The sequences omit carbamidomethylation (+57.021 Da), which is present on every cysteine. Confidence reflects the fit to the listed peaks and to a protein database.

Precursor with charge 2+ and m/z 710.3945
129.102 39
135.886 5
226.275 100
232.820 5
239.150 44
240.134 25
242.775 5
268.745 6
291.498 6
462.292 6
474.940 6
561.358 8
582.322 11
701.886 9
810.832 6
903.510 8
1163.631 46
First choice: QKPYNLDVTTLK (confidence 90%)
Chemical formula: C64H106N16O20 | Calculated monoisotopic mass: 1418.7769 Da | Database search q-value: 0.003 | Source protein: DNA-directed RNA polymerase subunit alpha (rpoA, Q8HUH2) | Location: 177-188 | Protein's organism: Chlamydomonas reinhardtii
Assigned peaks: 1163.631 is y10, 239.150 is b2-H2O, 129.102 is y1-H2O, 240.134 is b2-NH3, 582.322 is y10^2+, 701.886 is parent-NH3^2+, 903.510 is y8, 561.358 is y5, 462.292 is y4

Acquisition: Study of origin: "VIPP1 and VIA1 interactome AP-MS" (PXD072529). Species listed for the study: Synechocystis sp. PCC 6803 and Chlamydomonas reinhardtii. The sample: extract: co-immunoprecipitation eluate, in-gel trypsin digest. Proteolysis was carried out with trypsin. The fragments were produced by HCD.